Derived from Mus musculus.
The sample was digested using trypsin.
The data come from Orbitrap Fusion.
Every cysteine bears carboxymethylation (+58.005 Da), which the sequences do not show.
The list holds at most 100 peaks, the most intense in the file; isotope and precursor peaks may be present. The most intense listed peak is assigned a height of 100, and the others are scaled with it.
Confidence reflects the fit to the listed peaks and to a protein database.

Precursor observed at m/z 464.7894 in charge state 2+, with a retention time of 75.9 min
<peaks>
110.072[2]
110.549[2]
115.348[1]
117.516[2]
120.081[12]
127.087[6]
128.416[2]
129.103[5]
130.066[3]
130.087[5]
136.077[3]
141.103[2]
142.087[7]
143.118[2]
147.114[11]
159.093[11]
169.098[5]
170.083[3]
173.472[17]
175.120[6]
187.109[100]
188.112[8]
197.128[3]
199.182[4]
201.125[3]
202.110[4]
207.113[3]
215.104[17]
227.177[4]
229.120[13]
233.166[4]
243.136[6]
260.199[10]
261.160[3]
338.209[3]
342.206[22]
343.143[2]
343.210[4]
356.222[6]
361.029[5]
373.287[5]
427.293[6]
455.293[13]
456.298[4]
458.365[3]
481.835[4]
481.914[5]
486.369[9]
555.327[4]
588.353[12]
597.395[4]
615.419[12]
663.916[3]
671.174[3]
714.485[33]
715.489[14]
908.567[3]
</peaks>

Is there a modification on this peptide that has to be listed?
No, none.

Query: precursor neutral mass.
In daltons, 927.564, from (m/z − 1.00728) × 2.

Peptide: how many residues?
Residues: 8.

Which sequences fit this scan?
#1 DVVELLLK, probability 90%
#2 DVVELLIK, probability 5%

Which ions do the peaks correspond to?
y1-H2O 129.10; y1-NH3 130.09; y1 147.11; a2 187.11; a2+i 188.11; LL-CO internal 199.18; VE-CO internal 201.13; b2 215.10; LL internal 227.18; VE internal 229.12; EL internal 243.14; y2 260.20; ELL-H2O internal 338.21; VEL internal 342.21; VEL internal+i 343.21; ELL internal 356.22; y3 373.29; VELL internal 455.29; VELL internal+i 456.30; y4 486.37; y5-H2O 597.40; y5 615.42; y6 714.49; y6+i 715.49